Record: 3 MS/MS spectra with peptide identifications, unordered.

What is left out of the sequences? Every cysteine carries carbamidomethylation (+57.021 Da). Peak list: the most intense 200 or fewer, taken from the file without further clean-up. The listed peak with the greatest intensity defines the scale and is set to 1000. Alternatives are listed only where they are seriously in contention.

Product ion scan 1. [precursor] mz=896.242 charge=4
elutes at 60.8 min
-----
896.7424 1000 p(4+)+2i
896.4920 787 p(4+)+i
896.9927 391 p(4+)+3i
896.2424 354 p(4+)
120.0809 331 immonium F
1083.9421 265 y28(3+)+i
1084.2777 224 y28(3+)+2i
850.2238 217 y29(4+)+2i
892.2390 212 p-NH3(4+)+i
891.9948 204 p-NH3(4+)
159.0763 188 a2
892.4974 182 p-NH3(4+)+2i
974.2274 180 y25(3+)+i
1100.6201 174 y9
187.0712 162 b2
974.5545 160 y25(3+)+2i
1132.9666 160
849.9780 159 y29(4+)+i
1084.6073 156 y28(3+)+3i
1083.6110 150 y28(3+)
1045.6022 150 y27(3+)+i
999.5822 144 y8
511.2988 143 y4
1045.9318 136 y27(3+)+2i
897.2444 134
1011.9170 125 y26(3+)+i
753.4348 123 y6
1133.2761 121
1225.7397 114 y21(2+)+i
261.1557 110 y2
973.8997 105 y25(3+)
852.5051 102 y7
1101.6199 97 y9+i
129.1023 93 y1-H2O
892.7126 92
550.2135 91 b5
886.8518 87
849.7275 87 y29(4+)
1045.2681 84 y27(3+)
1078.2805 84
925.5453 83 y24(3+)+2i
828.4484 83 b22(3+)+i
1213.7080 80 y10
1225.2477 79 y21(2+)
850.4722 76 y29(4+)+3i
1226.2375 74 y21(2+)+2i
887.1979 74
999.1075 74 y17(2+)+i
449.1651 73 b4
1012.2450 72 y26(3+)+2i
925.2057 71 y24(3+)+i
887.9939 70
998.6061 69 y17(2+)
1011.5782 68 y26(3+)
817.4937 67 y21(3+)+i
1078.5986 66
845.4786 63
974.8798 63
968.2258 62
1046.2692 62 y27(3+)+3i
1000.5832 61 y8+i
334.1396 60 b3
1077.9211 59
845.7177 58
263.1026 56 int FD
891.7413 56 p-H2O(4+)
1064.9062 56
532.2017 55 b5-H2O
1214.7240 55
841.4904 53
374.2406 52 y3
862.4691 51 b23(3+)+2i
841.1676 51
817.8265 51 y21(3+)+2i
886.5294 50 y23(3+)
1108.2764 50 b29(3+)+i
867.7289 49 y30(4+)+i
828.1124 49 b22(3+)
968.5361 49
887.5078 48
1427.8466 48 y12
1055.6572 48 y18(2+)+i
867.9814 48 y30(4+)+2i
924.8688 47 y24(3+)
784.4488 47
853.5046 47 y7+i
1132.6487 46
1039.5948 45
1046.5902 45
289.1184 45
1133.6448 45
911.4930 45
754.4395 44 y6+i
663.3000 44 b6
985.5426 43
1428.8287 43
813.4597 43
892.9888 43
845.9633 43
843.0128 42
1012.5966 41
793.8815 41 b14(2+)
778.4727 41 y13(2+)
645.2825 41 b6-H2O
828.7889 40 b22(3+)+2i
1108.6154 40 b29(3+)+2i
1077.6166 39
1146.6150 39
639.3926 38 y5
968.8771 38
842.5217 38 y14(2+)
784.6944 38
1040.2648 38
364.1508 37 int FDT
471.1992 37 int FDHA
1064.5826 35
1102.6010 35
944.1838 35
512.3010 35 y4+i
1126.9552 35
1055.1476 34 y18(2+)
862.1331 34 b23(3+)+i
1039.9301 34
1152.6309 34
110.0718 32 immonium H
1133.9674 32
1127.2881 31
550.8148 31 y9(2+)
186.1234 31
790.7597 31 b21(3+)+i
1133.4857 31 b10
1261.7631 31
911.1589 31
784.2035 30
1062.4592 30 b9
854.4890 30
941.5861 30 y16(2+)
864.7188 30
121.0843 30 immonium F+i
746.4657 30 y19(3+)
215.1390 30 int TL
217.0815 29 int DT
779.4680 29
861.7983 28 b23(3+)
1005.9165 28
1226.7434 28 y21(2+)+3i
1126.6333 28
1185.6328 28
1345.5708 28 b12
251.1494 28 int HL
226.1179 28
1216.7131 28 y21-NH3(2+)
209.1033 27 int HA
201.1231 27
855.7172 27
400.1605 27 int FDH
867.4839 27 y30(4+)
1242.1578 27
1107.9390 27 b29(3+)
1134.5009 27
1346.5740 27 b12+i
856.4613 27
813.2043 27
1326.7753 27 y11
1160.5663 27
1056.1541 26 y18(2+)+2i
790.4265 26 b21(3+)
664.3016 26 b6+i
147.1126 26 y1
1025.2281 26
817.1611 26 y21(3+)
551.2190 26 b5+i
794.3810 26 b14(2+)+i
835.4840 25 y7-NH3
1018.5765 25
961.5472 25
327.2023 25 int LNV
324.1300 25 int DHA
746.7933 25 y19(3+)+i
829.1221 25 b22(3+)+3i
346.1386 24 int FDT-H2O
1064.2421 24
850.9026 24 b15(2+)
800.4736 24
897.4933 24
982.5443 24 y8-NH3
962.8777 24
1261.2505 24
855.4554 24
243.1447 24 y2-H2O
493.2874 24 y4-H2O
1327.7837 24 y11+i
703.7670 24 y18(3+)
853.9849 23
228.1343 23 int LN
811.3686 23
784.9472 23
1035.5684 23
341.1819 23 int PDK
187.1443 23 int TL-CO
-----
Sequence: DAFDTLFDHAPDKLNVVKKTLITFVNKHLNK
Assignment confidence: very high, 99%
Close rivals: none in contention
Explained intensity: 76% | Observed mass: 3580.939 Da

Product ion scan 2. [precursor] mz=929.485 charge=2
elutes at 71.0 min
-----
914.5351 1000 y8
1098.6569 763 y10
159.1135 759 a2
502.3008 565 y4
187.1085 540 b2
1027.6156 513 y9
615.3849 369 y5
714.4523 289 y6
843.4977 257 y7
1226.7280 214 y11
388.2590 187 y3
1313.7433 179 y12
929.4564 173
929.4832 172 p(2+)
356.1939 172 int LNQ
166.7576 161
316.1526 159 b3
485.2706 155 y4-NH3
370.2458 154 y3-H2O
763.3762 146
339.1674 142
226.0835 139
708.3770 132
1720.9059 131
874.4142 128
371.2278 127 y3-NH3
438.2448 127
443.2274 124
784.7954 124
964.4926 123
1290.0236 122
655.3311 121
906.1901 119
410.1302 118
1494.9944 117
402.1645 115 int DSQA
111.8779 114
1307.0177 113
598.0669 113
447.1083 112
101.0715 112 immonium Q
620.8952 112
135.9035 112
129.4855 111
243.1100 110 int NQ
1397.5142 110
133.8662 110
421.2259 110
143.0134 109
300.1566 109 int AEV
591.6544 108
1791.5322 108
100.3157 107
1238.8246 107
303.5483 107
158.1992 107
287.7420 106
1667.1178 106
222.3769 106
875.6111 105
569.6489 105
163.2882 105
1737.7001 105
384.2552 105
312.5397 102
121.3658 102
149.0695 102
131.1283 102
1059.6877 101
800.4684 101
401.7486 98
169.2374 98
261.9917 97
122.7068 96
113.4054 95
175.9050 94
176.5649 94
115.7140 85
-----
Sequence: SVQ(deam)NDSQAIAEVLNQLK
Assignment confidence: high, 95%
Close rivals: none in contention
Explained intensity: 53% | Observed mass: 1856.955 Da

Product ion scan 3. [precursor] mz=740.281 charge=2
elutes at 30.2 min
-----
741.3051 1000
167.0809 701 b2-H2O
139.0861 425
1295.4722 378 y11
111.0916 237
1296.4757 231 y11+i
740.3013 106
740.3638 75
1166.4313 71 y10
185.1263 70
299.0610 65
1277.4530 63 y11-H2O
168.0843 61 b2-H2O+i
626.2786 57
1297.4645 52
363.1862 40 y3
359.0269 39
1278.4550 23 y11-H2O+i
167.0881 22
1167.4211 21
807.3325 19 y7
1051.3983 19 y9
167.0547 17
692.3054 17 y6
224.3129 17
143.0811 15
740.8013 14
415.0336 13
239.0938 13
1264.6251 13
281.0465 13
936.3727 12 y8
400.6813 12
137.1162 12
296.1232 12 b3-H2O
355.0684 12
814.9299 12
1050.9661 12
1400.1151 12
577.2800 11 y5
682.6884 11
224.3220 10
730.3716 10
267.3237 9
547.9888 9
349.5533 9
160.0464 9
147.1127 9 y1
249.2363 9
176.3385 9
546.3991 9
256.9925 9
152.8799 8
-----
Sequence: (ac)-AAEDDEDDDVDTK
Assignment confidence: very high, 99%
Close rivals: none in contention
Explained intensity: 40% | Observed mass: 1478.547 Da

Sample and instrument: Species of origin: Homo sapiens. The protein sample was treated with trypsin for digestion. Fragmentation: HCD.